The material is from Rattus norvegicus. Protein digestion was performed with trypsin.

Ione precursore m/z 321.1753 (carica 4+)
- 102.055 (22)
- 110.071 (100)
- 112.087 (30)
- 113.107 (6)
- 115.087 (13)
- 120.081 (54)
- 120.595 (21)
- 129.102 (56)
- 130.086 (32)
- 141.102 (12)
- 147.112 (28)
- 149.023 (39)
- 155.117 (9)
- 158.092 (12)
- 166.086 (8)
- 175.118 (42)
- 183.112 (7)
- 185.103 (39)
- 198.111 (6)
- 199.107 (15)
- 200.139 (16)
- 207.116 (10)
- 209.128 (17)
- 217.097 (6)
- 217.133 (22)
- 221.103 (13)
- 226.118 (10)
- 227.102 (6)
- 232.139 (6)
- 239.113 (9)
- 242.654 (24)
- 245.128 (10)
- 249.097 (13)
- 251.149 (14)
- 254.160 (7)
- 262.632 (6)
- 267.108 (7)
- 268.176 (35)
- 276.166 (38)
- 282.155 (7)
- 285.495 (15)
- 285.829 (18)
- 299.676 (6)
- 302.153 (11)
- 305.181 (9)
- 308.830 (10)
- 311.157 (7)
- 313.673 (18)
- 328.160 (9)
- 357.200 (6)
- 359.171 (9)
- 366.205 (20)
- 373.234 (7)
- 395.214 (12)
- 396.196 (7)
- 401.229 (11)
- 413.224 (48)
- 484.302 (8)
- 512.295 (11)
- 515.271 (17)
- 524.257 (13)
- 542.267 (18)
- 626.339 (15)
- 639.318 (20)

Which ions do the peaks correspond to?
imm(H): 110.07
imm(F): 120.08
y3: 413.22
y1: 175.12
y2: 276.17
b2-NH3: 268.18
imm(R-NH3): 112.09
int(PF-CO): 217.13
imm(E): 102.06
y5: 639.32
b5-NH3++: 313.67
y4: 542.27
int(RPFN): 515.27
int(PE-CO): 199.11
b5-NH3: 626.34
int(HT-H2O): 221.10
y4-H2O: 524.26
int(EH-H2O): 249.10
y1-NH3: 158.09
y3-H2O: 395.21
b4-NH3: 512.30
int(RPF): 401.23
y3++: 207.12
int(PF): 245.13
int(PFN): 359.17
int(HT): 239.11
int(RP): 254.16
int(EH): 267.11
y5-H2O++: 311.16
y3-NH3: 396.20
int(PE): 227.10
y3-H2O++: 198.11
y4-H2O++: 262.63

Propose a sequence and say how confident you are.
KRPFNPEHTR - confident

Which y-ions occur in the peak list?
y1, y2, y3, y4 and y5.

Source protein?
Alpha-1-antiproteinase (Serpina1, P17475), residues 213 to 222 (shared; other genes: 1).

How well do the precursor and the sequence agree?
The mass error is -1.3 ppm, as the calculated m/z is 321.1757.